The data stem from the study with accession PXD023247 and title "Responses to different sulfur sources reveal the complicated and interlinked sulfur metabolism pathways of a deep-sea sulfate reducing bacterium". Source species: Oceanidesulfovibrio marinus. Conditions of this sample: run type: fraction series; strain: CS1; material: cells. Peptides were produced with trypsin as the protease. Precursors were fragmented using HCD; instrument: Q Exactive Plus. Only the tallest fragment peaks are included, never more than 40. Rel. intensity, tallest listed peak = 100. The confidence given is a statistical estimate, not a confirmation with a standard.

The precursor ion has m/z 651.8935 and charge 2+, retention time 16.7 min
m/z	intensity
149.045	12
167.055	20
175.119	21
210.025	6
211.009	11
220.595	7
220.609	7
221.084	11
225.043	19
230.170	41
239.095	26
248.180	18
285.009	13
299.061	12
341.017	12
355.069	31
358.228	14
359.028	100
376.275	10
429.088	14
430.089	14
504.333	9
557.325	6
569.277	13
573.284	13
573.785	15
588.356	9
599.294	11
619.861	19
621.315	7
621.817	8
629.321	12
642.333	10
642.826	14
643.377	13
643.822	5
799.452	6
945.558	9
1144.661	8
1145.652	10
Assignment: (+229.16)-QAQLEQK(+229.16)
Confidence: good, 90%
Not ruled out: none
Elemental formula: C51[13C]8H101N13[15N]2O17
Monoisotopic mass: 1301.7709 Da
Matched intensity: 17%
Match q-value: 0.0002
Measured neutral mass: 1301.772 Da
Order not shown by the fragments: A2-Q3, L4-E5
Peak annotations: 376.275 y1, 504.333 y2, 945.558 y6, 358.228 b1, 557.325 b3, 799.452 b5, 643.377 precursor-NH3²⁺, 230.170 whole tag